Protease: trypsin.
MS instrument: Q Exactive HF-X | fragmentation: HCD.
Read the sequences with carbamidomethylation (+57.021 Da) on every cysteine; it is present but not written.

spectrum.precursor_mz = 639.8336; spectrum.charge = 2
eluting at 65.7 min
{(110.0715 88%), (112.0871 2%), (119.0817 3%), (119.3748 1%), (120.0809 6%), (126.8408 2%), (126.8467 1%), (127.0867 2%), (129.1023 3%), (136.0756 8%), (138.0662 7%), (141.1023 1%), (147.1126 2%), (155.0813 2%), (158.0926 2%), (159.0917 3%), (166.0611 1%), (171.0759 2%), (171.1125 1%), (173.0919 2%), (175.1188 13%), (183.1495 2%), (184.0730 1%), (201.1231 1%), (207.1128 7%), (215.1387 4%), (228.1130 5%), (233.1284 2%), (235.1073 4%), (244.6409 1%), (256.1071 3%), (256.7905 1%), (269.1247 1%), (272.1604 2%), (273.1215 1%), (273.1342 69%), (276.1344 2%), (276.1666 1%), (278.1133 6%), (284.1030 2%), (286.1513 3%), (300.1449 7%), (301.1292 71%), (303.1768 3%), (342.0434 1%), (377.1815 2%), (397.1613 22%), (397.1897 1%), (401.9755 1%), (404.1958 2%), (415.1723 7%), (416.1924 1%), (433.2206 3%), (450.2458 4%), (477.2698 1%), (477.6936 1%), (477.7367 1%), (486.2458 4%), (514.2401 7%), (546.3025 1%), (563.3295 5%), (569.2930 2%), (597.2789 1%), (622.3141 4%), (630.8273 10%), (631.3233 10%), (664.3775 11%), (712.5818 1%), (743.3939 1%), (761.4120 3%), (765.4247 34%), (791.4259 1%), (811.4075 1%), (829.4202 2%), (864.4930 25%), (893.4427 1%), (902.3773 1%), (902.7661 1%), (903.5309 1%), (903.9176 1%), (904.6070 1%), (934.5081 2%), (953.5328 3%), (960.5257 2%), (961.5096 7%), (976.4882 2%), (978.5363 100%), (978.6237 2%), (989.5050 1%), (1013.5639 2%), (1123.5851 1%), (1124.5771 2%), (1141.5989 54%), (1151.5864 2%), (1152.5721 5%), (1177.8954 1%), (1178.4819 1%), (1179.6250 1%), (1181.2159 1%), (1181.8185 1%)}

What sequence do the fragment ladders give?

With m/z 639.8336 and charge 2+, the precursor has a neutral mass of 1277.653 Da.

y series, read from the C-terminus, beginning at water plus a proton (19.018):
y1 175.1188: +156.1010 = R
y2 303.1768: +128.0580 = Q
y3 450.2458: +147.0690 = F
y4 563.3295: +113.0837 = L/I
y5 664.3775: +101.0480 = T
y6 765.4247: +101.0472 = T
y7 864.4930: +99.0683 = V
y8 978.5363: +114.0433 = N
y9 1141.5989: +163.0626 = Y
From the last y ion up to MH+: 137.06 = H

Stepping through the b ions from the N-terminus, beginning from a proton (1.007):
b2 301.1292: +300.1219 = a gap that could be H + Y, or N + W
b3 415.1723: +114.0431 = N
b4 514.2401: +99.0678 = V
b? 829.4202: +315.1801 = a stretch of undetermined residues
b? 976.4882: +147.0680 = F
Gap between the last b ion and the whole peptide (MH+, less water): 284.16 = a gap that could be Q + R

The match is the peptide HYNVTTLFQR. Its calculated mass is 1277.652 Da. Caveat: nothing in these steps tells L from I.

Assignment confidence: 0.99
Matched peaks: 110.0715 imm(H), 112.0871 imm(R-NH3), 120.0809 imm(F), 136.0756 imm(Y), 158.0926 y(1)-NH3, 175.1188 y(1), 201.1231 int VT, 215.1387 int TL, 273.1342 a(2), 276.1344 int FQ, 278.1133 int YN, 286.1513 y(2)-NH3, 301.1292 b(2), 303.1768 y(2), 377.1815 int YNV, 397.1613 b(3)-H2O, 415.1723 b(3), 433.2206 y(3)-NH3, 450.2458 y(3), 486.2458 a(4), 514.2401 b(4), 546.3025 y(4)-NH3, 563.3295 y(4), 597.2789 b(5)-H2O, 630.8273 precursor-H2O^2+, 631.3233 precursor-NH3^2+, 664.3775 y(5), 765.4247 y(6), 811.4075 b(7)-H2O, 829.4202 b(7), 864.4930 y(7), 960.5257 y(8)-H2O, 961.5096 y(8)-NH3, 976.4882 b(8), 978.5363 y(8), 1123.5851 y(9)-H2O, 1124.5771 y(9)-NH3, 1141.5989 y(9)